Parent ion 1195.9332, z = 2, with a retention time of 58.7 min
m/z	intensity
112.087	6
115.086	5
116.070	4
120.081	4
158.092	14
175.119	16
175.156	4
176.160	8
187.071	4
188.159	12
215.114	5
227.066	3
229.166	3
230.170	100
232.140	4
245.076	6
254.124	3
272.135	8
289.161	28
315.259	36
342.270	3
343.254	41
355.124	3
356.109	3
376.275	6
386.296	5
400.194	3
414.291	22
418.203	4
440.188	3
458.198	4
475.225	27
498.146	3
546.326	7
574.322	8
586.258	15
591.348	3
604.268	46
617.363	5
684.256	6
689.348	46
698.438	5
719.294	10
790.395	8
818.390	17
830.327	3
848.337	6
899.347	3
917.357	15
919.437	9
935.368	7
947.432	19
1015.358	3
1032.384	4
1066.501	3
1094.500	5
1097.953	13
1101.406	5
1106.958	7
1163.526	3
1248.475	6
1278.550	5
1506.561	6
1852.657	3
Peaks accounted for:
175.12 → y1
232.14 → y2
289.16 → y3
418.20 → y4
475.23 → y5
604.27 → y6
719.29 → y7
848.34 → y8
343.25 → b1
414.29 → b2
574.32 → b3
689.35 → b4
818.39 → b5
947.43 → b6
1094.50 → b7
158.09 → y1-NH3
215.11 → y2-NH3
272.14 → y3-NH3
400.19 → y4-H2O
458.20 → y5-NH3
586.26 → y6-H2O
830.33 → y8-H2O
917.36 → y9-H3PO4
1032.38 → y10-H3PO4
1163.53 → b8-H3PO4
1278.55 → b9-H3PO4
315.26 → a1
386.30 → a2
546.33 → a3
790.40 → a5
919.44 → a6
1066.50 → a7
187.07 → int(EG)
227.07 → int(DE-H2O)
245.08 → int(DE)
112.09 → imm. R-NH3
120.08 → imm. F
230.17 → cleaved tag
Putative peptide: (tmt)-IAC(cam)DEEFS(ph)DS(ph)EDEGEGGR
Confidence: 0.99
Next best: none found
Formula: C86[13C]4H138N23[15N]O46P2S
Mass error: +0.9 ppm
Intensity explained: 82%
Bond coverage: 15 of 17
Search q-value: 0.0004
Source protein: Histone deacetylase 2 (HDAC2, Q92769)
Protein positions: 415-432
Observed mass: 2389.852 Da
Order not fixed by the main ion series: S8-S10

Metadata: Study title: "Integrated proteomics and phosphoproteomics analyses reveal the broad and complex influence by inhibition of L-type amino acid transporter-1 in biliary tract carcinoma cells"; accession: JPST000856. The biological material was derived from Homo sapiens. Conditions of this sample: strain: KKU-100; material: biliary tract cancer cells; extract: IMAC phosphopeptide enrichment. The digesting enzyme was trypsin. Which instrument? Q Exactive.